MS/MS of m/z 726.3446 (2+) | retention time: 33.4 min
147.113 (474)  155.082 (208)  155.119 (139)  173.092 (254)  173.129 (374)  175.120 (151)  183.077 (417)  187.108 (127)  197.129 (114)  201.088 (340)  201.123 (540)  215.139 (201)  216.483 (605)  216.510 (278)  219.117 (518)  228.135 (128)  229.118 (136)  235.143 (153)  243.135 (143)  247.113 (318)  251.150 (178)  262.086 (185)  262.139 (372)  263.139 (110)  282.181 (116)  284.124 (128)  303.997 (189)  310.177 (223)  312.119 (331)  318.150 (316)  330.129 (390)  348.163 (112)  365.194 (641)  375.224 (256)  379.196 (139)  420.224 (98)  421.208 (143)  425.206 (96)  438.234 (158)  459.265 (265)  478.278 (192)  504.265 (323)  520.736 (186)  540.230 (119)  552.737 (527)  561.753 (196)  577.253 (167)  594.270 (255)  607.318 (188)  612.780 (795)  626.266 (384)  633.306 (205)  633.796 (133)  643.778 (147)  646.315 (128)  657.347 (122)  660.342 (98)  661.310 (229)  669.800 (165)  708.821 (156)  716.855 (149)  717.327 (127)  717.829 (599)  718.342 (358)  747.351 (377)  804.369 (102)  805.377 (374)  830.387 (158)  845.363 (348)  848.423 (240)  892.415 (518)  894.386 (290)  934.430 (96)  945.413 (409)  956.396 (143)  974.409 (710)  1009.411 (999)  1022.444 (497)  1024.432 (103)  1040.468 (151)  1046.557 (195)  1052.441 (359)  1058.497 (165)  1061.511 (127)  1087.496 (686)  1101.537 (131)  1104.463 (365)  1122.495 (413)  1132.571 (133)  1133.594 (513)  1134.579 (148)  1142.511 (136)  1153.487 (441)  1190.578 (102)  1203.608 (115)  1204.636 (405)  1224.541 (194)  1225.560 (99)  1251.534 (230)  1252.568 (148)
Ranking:
- INHLEYEDQYK | very strong, 99%
Chemical formula: C65H94N16O22
Calculated mass: 1450.6729 Da
Intensity explained: 22%
Cleavages seen: 8 of 10
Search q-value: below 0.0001
Taxon: Bos taurus
Observed mass: 1450.675 Da
Labelled peaks: {"y1 +K": 147.113, "y2 +Y": 310.177, "y3 +Q": 438.234, "y6 +YED": 845.363, "y7 +E": 974.409, "y8 +L": 1087.496, "y9++ +H": 612.780, "y10++ +N": 669.800, "b2 +IN": 228.135, "b3 +H": 365.194, "b4 +L": 478.278, "b5 +E": 607.318, "b9": 1142.511, "y3-H2O": 420.224, "y3-NH3": 421.208, "y7-H2O": 956.396, "b3-NH3": 348.163, "prec-NH3++": 717.829}

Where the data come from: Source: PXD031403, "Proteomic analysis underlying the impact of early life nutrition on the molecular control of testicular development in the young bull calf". Sample from Bos taurus. Experimental condition: material: testes parenchyma. The proteins underwent trypsin digestion. Setup: Q Exactive, HCD.